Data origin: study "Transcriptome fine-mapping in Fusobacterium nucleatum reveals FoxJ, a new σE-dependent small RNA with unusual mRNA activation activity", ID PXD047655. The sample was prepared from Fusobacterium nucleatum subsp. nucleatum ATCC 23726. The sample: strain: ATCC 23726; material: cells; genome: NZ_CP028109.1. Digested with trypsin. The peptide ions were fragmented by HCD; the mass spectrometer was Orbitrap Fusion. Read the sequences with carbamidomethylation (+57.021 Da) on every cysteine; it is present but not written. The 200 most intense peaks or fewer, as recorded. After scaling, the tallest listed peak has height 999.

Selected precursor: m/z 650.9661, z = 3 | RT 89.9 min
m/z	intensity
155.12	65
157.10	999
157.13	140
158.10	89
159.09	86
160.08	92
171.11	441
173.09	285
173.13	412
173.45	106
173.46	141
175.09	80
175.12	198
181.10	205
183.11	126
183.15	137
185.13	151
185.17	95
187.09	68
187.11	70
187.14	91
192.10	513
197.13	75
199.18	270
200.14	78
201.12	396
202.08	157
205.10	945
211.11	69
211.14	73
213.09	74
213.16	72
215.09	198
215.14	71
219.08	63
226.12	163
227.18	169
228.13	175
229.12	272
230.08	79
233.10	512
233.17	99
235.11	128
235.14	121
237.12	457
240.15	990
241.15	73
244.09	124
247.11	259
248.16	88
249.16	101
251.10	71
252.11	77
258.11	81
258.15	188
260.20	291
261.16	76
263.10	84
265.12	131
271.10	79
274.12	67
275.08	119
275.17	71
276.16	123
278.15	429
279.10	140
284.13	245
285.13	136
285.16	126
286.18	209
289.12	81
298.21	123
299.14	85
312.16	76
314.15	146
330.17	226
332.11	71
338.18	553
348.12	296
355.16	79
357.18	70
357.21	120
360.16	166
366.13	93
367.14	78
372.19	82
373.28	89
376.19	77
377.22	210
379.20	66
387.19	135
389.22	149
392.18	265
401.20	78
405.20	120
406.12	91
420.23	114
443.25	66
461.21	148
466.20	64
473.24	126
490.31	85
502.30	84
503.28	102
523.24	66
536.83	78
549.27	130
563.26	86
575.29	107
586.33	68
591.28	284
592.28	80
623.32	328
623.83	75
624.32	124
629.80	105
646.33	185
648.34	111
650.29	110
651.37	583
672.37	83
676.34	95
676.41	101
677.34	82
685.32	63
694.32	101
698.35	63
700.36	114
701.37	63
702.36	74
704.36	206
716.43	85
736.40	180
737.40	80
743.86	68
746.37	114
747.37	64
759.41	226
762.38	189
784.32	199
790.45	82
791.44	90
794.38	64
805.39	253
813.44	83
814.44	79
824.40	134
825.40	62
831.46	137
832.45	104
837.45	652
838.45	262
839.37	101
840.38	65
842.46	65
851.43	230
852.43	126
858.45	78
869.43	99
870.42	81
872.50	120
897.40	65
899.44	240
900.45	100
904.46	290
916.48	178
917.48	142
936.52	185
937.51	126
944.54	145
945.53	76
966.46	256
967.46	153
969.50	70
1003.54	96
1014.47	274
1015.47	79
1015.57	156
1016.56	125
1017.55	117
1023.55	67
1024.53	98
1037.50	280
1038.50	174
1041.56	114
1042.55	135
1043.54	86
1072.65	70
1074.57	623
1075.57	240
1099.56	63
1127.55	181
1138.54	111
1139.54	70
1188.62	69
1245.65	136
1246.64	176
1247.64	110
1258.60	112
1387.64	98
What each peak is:
| m/z | ion |
|---|---|
| 205.10 | a2 |
| 233.10 | b2 |
| 260.20 | y2 |
| 1014.47 | y8 |
| 899.44 | y7 |
| 215.09 | b2-H2O |
| 762.38 | y6 |
| 1127.55 | y9 |
| 549.27 | y4 |
| 420.23 | y3 |
| 1258.60 | y10 |
| 648.34 | y5 |
| 629.80 | y10 2+ |
| 694.32 | y11 2+ |
| 900.45 | y7 isotope |
| 1387.64 | y11 |
| 1015.47 | y8 isotope |
| 743.86 | y12 2+ |
| 794.38 | y13 2+ |
| 685.32 | y11-H2O 2+ |
Likeliest peptide: TMMTVEMIDHNVECIK (99%)
Mods: only the fixed ones | Molecular formula: C80H135N21O27S4 | Precursor error: +2.3 ppm | Backbone bonds with an ion: 13 of 15 | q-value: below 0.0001 | Protein: Tyrosine--tRNA ligase (tyrS, Q8RH57) | Organism: Fusobacterium nucleatum